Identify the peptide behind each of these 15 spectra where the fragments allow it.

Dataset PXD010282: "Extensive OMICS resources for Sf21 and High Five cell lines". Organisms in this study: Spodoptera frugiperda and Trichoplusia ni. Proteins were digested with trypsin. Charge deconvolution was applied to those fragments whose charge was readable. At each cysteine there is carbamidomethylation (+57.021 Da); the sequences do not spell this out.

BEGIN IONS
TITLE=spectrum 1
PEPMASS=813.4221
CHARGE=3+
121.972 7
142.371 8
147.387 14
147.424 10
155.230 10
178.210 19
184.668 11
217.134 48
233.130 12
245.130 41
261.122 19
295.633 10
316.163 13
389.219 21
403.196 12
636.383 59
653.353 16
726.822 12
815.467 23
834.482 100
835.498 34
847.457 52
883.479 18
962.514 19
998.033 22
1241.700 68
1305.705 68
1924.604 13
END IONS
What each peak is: 834.48 y8, 1305.71 y12, 1241.70 y12-64, 636.38 y6, 847.46 y15^2, 389.22 internal PYK, 653.35 y12^2, 316.16 internal PFA, 403.20 internal PFAS
Hits:
- AEPFASAAPYKPQVM[+15.9949]PTPPPVAR (60%)
Measured neutral mass: 2437.244 Da

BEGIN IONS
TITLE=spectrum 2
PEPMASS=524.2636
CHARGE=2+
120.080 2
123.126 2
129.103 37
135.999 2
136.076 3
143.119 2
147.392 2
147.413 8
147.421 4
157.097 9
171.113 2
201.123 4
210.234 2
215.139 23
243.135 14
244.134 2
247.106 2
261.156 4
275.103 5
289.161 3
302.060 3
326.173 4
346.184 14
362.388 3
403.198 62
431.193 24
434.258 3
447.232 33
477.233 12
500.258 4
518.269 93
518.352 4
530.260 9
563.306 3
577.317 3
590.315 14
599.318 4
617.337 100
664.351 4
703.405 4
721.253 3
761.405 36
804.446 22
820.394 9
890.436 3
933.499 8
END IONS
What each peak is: 617.34 y7, 518.27 y6, 403.20 a4, 129.10 internal GV-28, 447.23 y5, 431.19 b4, 346.18 y4, 530.26 b5, 157.10 internal GV, 275.10 b2, 500.26 y6-18, 289.16 y3, 136.08 immonium Y, 247.11 a2, 171.11 internal VA, 143.12 internal VA-28
Hits:
- [-17.0265]-QYGVVATGGGR (99%)
PTMs: cyclisation to pyroglutamate on the N-terminus | Measured neutral mass: 1046.513 Da

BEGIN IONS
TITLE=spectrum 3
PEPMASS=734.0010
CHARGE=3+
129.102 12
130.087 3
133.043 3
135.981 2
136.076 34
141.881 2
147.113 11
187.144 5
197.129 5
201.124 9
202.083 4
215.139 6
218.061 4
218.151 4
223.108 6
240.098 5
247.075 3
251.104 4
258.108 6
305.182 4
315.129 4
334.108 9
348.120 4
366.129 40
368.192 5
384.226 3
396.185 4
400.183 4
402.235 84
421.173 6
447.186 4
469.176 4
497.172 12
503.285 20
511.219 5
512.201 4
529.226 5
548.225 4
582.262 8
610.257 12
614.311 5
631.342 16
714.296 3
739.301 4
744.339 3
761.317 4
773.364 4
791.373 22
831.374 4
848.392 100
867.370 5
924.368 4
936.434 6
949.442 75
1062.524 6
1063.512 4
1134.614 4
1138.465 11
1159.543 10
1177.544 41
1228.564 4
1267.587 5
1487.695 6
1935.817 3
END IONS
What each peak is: 848.39 y8, 402.24 y4, 949.44 y9, 1177.54 y11, 366.13 b3, 136.08 immonium Y, 791.37 y7, 503.29 y5, 631.34 y6, 610.26 b5, 129.10 y1-18, 497.17 b4, 1138.47 b10, 147.11 y1, 1159.54 y11-18, 201.12 y2-17, 334.11 internal SDM, 582.26 a5, 223.11 a2, 215.14 internal LT, 1062.52 y10, 258.11 internal EQ, 867.37 b7, 614.31 y6-17, 187.14 internal LT-28, 240.10 internal EQ-18, 197.13 internal LT-18, 739.30 b6, 305.18 y3, 218.15 y2, 773.36 y7-18, 315.13 internal EQG, 400.18 internal QGVD, 218.06 internal GC, 831.37 y8-17, 396.19 y7^2, 251.10 b2, 348.12 b3-18, 924.37 b8, 469.18 a4, 384.23 y4-18, 247.08 internal DM, 130.09 y1-17, 133.04 immonium C(cam)
Hits:
- YSDMIEQGVDLTGCQTPSAK (99%)
PTMs: only the fixed ones | Measured neutral mass: 2198.981 Da

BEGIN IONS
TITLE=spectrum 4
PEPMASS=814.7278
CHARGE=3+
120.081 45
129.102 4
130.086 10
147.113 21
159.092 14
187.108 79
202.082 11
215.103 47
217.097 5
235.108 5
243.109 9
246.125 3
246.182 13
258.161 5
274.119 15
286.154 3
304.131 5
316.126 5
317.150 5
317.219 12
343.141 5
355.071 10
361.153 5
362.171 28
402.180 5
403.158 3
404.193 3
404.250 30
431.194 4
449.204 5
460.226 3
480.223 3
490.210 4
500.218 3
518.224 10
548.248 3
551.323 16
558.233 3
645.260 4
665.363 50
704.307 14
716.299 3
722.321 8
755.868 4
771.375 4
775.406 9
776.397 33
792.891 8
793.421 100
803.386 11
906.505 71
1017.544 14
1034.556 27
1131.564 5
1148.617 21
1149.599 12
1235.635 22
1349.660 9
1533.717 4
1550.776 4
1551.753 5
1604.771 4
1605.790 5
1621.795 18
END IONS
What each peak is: 793.42 y7, 187.11 a2, 906.51 y8, 665.36 y6, 215.10 b2, 120.08 immonium F, 776.40 y7-17, 404.25 y4, 362.17 b3, 1034.56 y9, 1235.64 y11, 1148.62 y10, 147.11 y1, 1621.80 y15, 551.32 y5, 274.12 internal SW, 159.09 immonium W, 704.31 b6-18, 1017.54 y9-17, 246.18 y2, 317.22 y3, 202.08 internal SN, 803.39 b7-18, 518.22 b5-18, 130.09 y1-17, 243.11 internal NQ, 775.41 y7-18, 722.32 b6, 316.13 internal SNN, 361.15 internal SSW, 235.11 internal FS, 258.16 internal WV-28, 343.14 internal SSW-18, 1131.56 y10-17, 217.10 internal FS-18, 449.20 b4, 431.19 b4-18, 1550.78 y14, 1533.72 y14-17, 1604.77 y15-17, 129.10 y1-18, 286.15 internal WV, 403.16 internal SNNS, 246.13 internal SW-28
Hits:
- DVFSSWVASNNSNQIQNFSAVK (99%)
PTMs: none | Measured neutral mass: 2441.162 Da

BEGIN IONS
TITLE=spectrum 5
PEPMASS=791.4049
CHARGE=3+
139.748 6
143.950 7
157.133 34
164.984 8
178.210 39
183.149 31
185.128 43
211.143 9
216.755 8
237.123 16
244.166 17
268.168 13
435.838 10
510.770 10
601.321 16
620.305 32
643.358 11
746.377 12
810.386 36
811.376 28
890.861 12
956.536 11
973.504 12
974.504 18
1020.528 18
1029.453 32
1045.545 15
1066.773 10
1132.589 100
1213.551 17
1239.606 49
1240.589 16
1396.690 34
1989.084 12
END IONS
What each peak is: 1239.61 y12, 810.39 b7, 1029.45 y10, 620.31 y12^2, 1020.53 b9, 268.17 internal PIG, 956.54 y18^2, 510.77 b9^2
Hits:
- DTM[+15.9949]PHLVPLLPIGDAQHSSAEK (60%)
Measured neutral mass: 2371.193 Da

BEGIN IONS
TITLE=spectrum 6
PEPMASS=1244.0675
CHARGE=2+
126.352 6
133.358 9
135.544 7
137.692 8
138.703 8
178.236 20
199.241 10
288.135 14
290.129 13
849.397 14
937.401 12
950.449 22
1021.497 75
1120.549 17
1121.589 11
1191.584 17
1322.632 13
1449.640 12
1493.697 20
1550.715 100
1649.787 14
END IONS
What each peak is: 1550.72 y17, 1021.50 y11, 950.45 y10, 1493.70 y16, 1120.55 y12, 1191.58 y13, 849.40 y9, 1649.79 y18, 288.14 b3-18, 1322.63 y14, 937.40 b9
Hits:
- ASFMQGTDVGGNMAVATAGTTGTGER (90%)
PTMs: none | Measured neutral mass: 2486.120 Da

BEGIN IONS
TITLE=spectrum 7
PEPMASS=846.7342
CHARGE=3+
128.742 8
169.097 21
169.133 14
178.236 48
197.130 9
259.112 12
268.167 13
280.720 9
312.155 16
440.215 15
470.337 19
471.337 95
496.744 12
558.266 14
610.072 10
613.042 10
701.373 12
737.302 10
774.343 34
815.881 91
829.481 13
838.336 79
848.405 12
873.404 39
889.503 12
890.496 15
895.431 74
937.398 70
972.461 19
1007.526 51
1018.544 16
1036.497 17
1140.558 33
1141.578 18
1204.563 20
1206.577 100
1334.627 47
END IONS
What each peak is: 1206.58 b11, 838.34 y7, 895.43 b8, 937.40 y8, 1334.63 b12, 873.40 y8-64, 774.34 y7-64, 1140.56 y11-64, 1204.56 y11, 312.16 internal PVD, 440.22 internal PVDQ, 558.27 y5-64, 268.17 internal PAV, 496.74 b9^2, 737.30 y6
Hits:
- SDDPNRPLPVDQPAVVTDGM[+15.9949]ENR (90%)
PTMs: oxidation on M20 | Measured neutral mass: 2537.181 Da

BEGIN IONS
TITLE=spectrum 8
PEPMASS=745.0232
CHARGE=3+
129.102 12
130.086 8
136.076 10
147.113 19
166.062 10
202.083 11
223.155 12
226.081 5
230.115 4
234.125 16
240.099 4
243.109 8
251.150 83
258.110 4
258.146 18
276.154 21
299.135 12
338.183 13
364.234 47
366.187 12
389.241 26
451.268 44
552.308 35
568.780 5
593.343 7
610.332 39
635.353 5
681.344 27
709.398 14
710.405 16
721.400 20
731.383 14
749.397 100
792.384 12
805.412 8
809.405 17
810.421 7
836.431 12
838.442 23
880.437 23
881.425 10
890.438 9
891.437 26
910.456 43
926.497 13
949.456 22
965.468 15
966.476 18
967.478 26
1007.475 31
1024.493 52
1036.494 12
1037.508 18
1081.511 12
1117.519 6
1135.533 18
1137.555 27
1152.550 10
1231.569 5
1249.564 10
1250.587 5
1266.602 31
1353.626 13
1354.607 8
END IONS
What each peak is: 749.40 b7, 251.15 b2, 1024.49 y8, 364.23 b3, 451.27 b4, 910.46 y7, 552.31 y4, 1266.60 y10, 1007.48 y8-17, 681.34 y5, 389.24 y3, 967.48 b9, 880.44 b8, 949.46 b9-18, 276.15 y2, 721.40 a7, 147.11 y1, 1135.53 y9-17, 258.15 y2-18, 809.41 y6, 731.38 b7-18, 1353.63 y11, 338.18 internal HIS, 223.16 a2, 792.38 y6-17, 1081.51 b10, 299.14 internal PSN, 129.10 y1-18, 202.08 internal SN, 1249.56 y10-17, 1152.55 y9, 136.08 immonium Y, 243.11 internal NQ, 130.09 y1-17, 635.35 b6, 230.12 internal TQ, 240.10 internal QE-18, 258.11 internal QE
Hits:
- LHISPSNMSNQNTQEYLEK (99%)
PTMs: none | Measured neutral mass: 2232.048 Da

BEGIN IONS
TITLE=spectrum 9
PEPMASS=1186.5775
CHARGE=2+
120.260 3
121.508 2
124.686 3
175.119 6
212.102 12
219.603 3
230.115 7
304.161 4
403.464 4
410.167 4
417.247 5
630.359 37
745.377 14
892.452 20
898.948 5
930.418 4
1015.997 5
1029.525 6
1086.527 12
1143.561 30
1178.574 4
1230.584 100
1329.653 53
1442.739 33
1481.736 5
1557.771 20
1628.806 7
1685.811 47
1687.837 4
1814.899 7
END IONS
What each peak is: 1230.58 y12, 1329.65 y13, 1685.81 y17, 630.36 y6, 1442.74 y14, 1143.56 y11, 1557.77 y15, 892.45 y8, 745.38 y7, 212.10 b3-18, 1086.53 y10, 230.12 b3, 1628.81 y16, 175.12 y1, 1029.53 y9, 417.25 y3, 930.42 b10, 304.16 y2
Hits:
- ASALSEQGADLVSGGHFDAAAIER (99%)
PTMs: none | Measured neutral mass: 2371.140 Da

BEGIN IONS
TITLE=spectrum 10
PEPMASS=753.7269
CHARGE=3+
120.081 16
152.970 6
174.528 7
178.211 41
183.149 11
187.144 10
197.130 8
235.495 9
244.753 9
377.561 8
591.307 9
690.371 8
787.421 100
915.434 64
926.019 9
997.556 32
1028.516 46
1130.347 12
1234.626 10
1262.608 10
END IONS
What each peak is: 787.42 y7, 915.43 b8, 1028.52 b9, 997.56 y9, 120.08 immonium F, 1262.61 b11, 1234.63 a11, 591.31 y5, 690.37 y6, 197.13 internal PV
Hits:
- AERPQAFDLFSPIPVLDSEK (90%)
PTMs: none | Measured neutral mass: 2258.159 Da

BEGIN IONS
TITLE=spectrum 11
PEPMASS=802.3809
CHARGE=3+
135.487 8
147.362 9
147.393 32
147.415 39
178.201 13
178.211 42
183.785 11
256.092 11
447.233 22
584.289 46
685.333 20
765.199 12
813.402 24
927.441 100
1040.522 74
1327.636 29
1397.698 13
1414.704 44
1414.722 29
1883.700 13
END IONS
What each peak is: 927.44 y8, 1040.52 y9, 584.29 y5, 1414.70 y13, 813.40 y7, 447.23 y4, 685.33 y6, 1397.70 y13-17, 256.09 b3-17
Hits:
- QGSTSTSENVSSSIINQTHGSQR (90%)
PTMs: none | Measured neutral mass: 2404.121 Da

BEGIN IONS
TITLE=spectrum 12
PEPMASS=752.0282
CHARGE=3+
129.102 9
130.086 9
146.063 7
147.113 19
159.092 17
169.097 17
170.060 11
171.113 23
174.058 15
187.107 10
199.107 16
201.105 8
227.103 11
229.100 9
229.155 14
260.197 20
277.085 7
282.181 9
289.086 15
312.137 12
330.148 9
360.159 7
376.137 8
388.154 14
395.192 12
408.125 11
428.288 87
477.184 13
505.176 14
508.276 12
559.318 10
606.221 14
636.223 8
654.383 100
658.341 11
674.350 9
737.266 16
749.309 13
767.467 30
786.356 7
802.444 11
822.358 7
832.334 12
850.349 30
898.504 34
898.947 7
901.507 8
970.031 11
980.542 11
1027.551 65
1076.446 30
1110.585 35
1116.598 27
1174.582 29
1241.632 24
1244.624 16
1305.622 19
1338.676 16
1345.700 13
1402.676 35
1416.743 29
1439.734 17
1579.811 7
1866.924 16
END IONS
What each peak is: 1416.74 y13, 1116.60 y10, 1866.92 y17, 289.09 b2, 174.06 b1, 388.15 b3, 1345.70 y12, 802.44 y7, 559.32 y5, 674.35 y6, 901.51 y8, 1579.81 y14, 360.16 a3, 146.06 a1
Hits:
- [+42.0106]-MDVADTYATQSQVKDEVGVR (99%)
PTMs: acetylation on the N-terminus | Measured neutral mass: 2253.063 Da

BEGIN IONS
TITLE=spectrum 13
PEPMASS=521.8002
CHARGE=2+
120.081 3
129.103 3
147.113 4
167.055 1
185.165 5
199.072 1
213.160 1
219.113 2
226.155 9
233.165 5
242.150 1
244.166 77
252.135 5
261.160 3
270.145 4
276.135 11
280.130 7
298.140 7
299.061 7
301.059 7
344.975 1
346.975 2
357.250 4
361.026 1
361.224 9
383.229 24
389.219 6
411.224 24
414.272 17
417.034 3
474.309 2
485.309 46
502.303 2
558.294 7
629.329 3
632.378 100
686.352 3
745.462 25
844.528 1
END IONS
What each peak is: 632.38 y6, 244.17 y2, 485.31 y5, 745.46 y7, 383.23 a4, 411.22 b4, 414.27 y4, 276.14 internal FAG, 226.16 y2-18, 298.14 b3, 558.29 b5, 280.13 b3-18, 389.22 internal IFAG, 185.17 internal VI-28, 233.17 internal IF-28, 147.11 y1, 270.15 a3, 357.25 y3, 629.33 b6, 120.08 immonium F, 686.35 b7, 129.10 y1-18, 261.16 internal IF, 219.11 internal FA, 213.16 internal VI, 844.53 y8, 199.07 b2, 242.15 internal AGL
Hits:
- [-17.0265]-QSVIFAGLPK (99%)
PTMs: cyclisation to pyroglutamate on the N-terminus | Measured neutral mass: 1041.586 Da

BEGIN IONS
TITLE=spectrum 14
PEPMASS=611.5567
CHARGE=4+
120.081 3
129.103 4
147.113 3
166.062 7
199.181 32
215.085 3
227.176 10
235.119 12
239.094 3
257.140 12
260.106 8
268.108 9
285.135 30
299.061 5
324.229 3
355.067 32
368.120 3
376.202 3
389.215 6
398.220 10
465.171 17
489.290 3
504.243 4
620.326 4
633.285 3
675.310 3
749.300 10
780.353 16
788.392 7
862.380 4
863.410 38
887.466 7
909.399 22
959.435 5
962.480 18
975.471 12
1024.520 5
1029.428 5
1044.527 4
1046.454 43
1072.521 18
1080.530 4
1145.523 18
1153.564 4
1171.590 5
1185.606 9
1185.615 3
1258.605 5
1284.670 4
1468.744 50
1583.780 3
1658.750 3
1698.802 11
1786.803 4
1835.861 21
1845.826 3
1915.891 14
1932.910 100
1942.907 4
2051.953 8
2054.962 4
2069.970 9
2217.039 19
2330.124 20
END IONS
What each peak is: 1932.91 y16, 1468.74 y12, 1046.45 y8, 199.18 a2, 285.14 internal FH, 909.40 y7, 1835.86 y15, 2330.12 y19, 2217.04 y18, 1145.52 y9, 1072.52 b9, 465.17 internal PHDD, 780.35 y6, 1915.89 y16-17, 975.47 b8, 257.14 internal FH-28, 235.12 internal HP, 1698.80 y14, 227.18 b2, 398.22 internal LFH, 2069.97 y17, 1185.61 b10, 2051.95 y17-18, 389.22 y3, 1029.43 y8-17, 1258.61 y10, 129.10 y1-18, 504.24 y4, 1044.53 a9, 147.11 y1, 368.12 internal HDD, 675.31 internal PHDDPL, 324.23 internal PLL, 120.08 immonium F, 1583.78 y13, 633.29 y5
Hits:
- LLFHPHDDPLLVHEFEDNQK (99%)
PTMs: none | Measured neutral mass: 2442.198 Da

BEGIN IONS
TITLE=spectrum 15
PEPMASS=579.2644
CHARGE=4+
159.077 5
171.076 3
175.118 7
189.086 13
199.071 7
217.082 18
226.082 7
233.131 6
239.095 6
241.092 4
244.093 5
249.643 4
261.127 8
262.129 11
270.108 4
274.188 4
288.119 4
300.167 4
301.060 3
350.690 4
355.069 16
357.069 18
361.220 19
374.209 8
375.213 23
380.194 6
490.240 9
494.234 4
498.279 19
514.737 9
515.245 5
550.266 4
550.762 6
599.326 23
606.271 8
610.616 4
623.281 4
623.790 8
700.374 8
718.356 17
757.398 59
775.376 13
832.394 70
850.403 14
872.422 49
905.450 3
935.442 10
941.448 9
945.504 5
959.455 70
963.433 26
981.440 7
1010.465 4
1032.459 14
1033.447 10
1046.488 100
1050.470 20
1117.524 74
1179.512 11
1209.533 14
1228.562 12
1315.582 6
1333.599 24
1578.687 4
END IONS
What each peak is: 1046.49 y10, 1117.52 y11, 959.46 y9, 832.39 b8-18, 757.40 y7, 872.42 y8, 963.43 b9-18, 1333.60 y13, 599.33 y5, 1050.47 b10-18, 361.22 y3, 498.28 y4, 217.08 internal SE, 718.36 b6-18, 850.40 b8, 775.38 b7-18, 189.09 internal SE-28, 1228.56 y12-18, 1179.51 b11-18, 941.45 y9-18, 514.74 y10-18^2, 623.79 y12^2, 700.37 y6, 175.12 y1, 199.07 internal SE-18, 981.44 b9, 226.08 b2-18, 1315.58 y13-18, 380.19 internal LEH, 159.08 internal AS, 244.09 b2, 249.64 y4^2, 623.28 b5, 494.23 internal NLEH, 288.12 internal SEA, 274.19 y2, 270.11 internal SEA-18, 350.69 y6^2, 300.17 y5^2, 1578.69 y16
Hits:
- ENLEHLGGMSEASSDGTTHSVR (99%)
PTMs: none | Measured neutral mass: 2313.028 Da